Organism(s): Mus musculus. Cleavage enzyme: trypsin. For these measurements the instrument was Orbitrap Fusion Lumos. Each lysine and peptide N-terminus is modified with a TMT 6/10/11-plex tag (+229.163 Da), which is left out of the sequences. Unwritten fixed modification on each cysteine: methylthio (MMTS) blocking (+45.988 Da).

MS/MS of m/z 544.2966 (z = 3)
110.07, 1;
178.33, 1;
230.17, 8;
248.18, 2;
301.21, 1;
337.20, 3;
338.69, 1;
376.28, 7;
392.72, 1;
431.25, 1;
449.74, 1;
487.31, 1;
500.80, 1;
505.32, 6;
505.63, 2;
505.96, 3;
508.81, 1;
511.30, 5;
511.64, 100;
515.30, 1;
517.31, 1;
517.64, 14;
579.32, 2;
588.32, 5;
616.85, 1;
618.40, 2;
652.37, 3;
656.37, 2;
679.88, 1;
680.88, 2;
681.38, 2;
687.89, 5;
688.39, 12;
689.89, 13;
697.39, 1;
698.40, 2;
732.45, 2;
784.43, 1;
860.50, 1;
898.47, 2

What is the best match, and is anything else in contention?
AFS(ph)RQNIEK (99%)

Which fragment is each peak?
* 376.28 = y1 +K
* 505.32 = y2 +E
* 618.40 = y3 +I
* 732.45 = y4 +N
* 860.50 = y5 +Q
* 508.81 = y6^2+ +R
* 301.21 = b1 +A
* 487.31 = y2-18
* 616.85 = y8-98^2+
* 337.20 = b4-98^2+
* 579.32 = b8-98^2+
* 511.64 = precursor-98^3+
* 230.17 = cleaved tag

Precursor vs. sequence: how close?
With a calculated m/z of 544.2955, the error comes to +2.1 ppm.

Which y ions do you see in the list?
y1, y2, y3, y4, y5 and y6.

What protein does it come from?
Caveolae-associated protein 2 (Cavin2, Q63918), residues 245 to 253.